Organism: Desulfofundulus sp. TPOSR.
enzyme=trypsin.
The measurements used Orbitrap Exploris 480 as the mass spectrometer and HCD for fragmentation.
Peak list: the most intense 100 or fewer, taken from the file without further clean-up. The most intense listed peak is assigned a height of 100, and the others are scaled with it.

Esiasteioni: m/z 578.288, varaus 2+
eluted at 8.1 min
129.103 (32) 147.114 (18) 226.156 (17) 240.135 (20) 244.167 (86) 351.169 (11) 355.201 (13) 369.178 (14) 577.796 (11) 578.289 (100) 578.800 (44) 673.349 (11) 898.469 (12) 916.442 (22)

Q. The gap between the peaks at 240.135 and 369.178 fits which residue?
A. Gap: 129.043 | Match: glutamate (E) | Residue mass: 129.043

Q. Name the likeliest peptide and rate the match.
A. (-17.03)-QKENNSVEPK 99%

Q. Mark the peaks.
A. {"129.103": "y1-H2O", "147.114": "y1", "226.156": "y2-H2O", "240.135": "b2", "244.167": "y2", "351.169": "b3-H2O", "355.201": "y3-H2O", "369.178": "b3", "578.289": "parent 2+", "673.349": "y6", "916.442": "y8"}

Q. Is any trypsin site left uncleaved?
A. Count: 1. Location: after K2.